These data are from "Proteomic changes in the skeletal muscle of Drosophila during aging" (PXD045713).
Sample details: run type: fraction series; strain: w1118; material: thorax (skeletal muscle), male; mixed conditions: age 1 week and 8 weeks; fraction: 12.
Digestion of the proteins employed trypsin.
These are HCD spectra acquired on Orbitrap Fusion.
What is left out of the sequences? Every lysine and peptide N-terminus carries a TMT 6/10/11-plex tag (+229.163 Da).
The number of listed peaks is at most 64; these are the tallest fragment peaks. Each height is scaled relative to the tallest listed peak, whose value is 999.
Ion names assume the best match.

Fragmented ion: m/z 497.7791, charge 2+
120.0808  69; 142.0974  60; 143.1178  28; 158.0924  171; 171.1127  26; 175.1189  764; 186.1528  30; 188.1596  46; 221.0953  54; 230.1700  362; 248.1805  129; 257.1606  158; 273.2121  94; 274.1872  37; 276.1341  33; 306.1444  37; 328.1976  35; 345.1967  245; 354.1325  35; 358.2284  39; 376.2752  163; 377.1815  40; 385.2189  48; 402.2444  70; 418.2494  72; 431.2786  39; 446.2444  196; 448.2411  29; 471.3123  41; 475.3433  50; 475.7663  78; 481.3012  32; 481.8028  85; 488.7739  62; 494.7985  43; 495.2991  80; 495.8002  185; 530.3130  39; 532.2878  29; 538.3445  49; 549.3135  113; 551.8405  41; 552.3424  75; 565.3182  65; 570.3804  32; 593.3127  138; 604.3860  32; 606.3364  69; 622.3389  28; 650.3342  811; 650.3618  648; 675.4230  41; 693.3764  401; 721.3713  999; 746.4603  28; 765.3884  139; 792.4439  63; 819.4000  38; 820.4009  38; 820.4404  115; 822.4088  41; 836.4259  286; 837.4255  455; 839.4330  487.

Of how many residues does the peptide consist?
Number of residues: 7.

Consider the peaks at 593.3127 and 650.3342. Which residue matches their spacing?
Difference 57.0215, in line with glycine (G) (residue mass 57.0215).

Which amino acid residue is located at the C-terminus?
Arginine, symbol R.

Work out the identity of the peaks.
120.0808: Imm-F, 143.1178: int. AV-CO, 158.0924: y1-NH3, 171.1127: int. AV, 175.1189: y1, 230.1700: cleaved tag, 257.1606: y2-NH3, 274.1872: y2, 276.1341: int. FGA, 306.1444: int. TFG, 328.1976: y3-NH3, 345.1967: b1, 377.1815: int. TFGA, 385.2189: y4-NH3, 402.2444: y4, 418.2494: a2, 446.2444: b2, 488.7739: p-H2O²⁺, 532.2878: y5-NH3, 549.3135: y5, 565.3182: a3, 593.3127: b3, 622.3389: a4, 650.3342: b4, 650.3618: y6, 693.3764: a5, 721.3713: b5, 792.4439: a6, 820.4404: b6

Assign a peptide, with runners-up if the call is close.
1. DTFGAVR, confident

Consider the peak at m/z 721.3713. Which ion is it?
m/z 721.3713 is b5: the first 5 residues (DTFGA), charge 1+.